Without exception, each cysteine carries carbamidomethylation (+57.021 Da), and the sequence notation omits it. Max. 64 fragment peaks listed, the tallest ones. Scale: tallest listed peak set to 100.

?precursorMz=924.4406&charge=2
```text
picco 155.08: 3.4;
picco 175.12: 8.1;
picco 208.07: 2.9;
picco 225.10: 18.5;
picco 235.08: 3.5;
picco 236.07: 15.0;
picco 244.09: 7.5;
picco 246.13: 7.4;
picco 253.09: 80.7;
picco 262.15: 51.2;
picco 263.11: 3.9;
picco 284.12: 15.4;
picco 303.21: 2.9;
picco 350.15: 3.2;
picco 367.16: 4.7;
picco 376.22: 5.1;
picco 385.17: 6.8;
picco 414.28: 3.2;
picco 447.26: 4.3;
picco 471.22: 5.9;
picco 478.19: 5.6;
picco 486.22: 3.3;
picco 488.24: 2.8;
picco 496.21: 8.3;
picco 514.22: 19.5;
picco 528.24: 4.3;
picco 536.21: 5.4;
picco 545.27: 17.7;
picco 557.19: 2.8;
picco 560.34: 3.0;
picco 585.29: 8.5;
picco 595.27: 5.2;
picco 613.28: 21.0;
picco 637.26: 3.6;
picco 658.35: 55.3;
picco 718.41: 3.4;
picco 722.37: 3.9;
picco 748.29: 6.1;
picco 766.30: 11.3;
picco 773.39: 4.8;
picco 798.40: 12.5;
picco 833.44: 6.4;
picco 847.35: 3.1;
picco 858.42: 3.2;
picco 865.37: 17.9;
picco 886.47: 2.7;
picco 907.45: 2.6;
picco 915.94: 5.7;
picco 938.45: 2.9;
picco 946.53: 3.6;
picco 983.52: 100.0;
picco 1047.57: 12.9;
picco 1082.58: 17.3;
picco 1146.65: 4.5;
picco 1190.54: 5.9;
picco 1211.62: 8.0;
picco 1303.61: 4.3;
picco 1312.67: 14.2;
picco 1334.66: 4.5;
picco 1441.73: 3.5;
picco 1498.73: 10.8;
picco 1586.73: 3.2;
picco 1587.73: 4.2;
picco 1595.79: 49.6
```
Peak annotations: 983.52 y9, 253.09 b2, 658.35 y6, 262.15 y2, 1595.79 y15, 613.28 int. PGETEV, 514.22 int. PGETE, 225.10 a2, 865.37 b8, 545.27 y5, 1082.58 y10, 284.12 int. PGE, 1312.67 y12, 798.40 y15 2+, 766.30 b7, 1498.73 y14, 175.12 y1, 1211.62 y11, 385.17 int. PGET, 748.29 b7-H2O, 1190.54 b11, 915.94 prec-NH3 2+, 536.21 b5, 773.39 y7, 1303.61 b12, 528.24 y5-NH3, 1587.73 b15 13C, 637.26 b6, 1441.73 y13, 235.08 b2-H2O, 155.08 int. PG, 1586.73 b15, 350.15 b3, 858.42 y16-NH3 2+, 847.35 b8-H2O, 886.47 y8
Call: DHPGETEVPLDLPADSR
Estimated confidence: 0.99
Calculated mass: 1846.8697 Da; Precursor error: -1.7 ppm; Matched intensity: 80%; Organism: Homo sapiens; Measured neutral mass: 1846.867 Da; Order not fixed by the main ion series: D1-H2, P13-D15

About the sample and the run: Origin (species): Homo sapiens. The sample: material: retinal pigment epithelium, organelle-enriched fraction; clinical group: early AMD (Minnesota Grading System stage 2). The digesting enzyme was trypsin. Acquisition instrument: Orbitrap Fusion Lumos.